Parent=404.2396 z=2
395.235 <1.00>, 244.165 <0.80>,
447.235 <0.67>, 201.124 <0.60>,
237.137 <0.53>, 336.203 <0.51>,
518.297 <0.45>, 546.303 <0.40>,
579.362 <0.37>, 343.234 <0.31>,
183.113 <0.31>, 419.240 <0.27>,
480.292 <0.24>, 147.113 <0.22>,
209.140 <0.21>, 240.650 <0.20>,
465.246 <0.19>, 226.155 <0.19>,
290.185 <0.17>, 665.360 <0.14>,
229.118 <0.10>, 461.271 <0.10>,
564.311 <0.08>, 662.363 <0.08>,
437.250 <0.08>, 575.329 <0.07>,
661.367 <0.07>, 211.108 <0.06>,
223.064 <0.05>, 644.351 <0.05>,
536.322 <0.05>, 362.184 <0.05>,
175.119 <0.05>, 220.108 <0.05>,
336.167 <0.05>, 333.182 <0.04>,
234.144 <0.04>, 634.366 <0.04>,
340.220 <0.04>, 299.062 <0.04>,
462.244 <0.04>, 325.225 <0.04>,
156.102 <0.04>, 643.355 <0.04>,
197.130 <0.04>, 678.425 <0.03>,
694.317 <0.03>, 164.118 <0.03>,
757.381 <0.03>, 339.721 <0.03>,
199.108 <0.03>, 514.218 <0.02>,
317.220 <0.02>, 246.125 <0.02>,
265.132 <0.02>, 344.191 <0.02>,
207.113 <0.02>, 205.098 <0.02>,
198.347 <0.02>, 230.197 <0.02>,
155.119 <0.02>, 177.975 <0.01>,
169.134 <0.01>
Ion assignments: y1 147.113; internal-VP-CO 169.134; internal-VP 197.130; a2 201.124; internal-VH-CO 209.140; b2-H2O 211.108; y2-H2O 226.155; b2 229.118; internal-VH 237.137; y4 2+ 240.650; y2 244.165; y5 2+ 290.185; y3-H2O 325.225; internal-VVH 336.203; y6 2+ 339.721; y3 343.234; parent-H2O 2+ 395.235; a4 437.250; b4-H2O 447.235; b4 465.246; y4 480.292; a5 536.322; b5-H2O 546.303; b5 564.311; y5 579.362; b6-H2O 643.355; b6 661.367; y6 678.425
Suggested sequence: EVVHVPK
Chance of being right: 99%
Elemental formula: C37H62N10O10 | Matched intensity: 75% | Bond coverage: 6 of 6 | Observed mass: 806.465 Da | Residues whose order the peaks leave open: none

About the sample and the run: This sample is of Arabidopsis thaliana origin. Conditions of this sample: material: cell suspension culture; extract: GSrhino affinity purification, on-bead digest. Enzymatic digestion was performed using trypsin. Measurements were performed with Q Exactive as the instrument.